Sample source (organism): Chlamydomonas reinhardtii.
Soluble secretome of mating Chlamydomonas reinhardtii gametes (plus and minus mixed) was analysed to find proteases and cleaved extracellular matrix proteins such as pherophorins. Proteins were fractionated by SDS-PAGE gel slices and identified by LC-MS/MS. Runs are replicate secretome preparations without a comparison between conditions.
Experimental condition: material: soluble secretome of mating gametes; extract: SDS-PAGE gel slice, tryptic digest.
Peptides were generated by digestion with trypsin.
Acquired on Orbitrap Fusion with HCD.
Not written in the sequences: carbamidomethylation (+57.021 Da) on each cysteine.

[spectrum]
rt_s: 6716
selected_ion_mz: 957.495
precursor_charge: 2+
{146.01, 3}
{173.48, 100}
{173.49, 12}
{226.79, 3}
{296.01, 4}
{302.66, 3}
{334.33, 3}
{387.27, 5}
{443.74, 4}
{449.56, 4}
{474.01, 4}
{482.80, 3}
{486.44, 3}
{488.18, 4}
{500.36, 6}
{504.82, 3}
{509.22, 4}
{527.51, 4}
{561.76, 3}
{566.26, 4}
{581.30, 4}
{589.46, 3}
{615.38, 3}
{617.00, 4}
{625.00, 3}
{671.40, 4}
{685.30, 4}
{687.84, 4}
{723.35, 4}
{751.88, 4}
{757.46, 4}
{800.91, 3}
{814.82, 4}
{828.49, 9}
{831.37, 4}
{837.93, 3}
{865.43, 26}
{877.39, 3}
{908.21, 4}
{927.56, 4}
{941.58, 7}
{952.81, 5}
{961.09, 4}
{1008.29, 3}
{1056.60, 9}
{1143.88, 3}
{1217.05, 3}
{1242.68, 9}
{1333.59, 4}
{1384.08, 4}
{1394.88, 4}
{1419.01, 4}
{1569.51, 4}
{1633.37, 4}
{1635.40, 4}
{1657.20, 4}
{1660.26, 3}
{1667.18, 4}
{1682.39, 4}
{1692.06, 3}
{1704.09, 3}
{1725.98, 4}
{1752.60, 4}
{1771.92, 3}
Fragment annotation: 387.27 y3+; 488.18 int PTCE; 500.36 y4+; 615.38 y5+; 757.46 y7+; 828.49 y8+; 865.43 y15++; 941.58 y9+; 1056.60 y10+; 1242.68 y11+
Possible identities:
* LAPTCEWDIAAADIIVR, confident
Modifications: only the fixed ones
Explained intensity: 21%
Backbone bonds with an ion: 9 of 16
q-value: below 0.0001
From protein: 3'(2'),5'-bisphosphate nucleotidase 1 (CHLRE_08g376100v5, A0A2K3DHQ7)
Observed mass: 1912.975 Da
Residues whose order the peaks leave open: L1-A2, P3-E6, I15-R17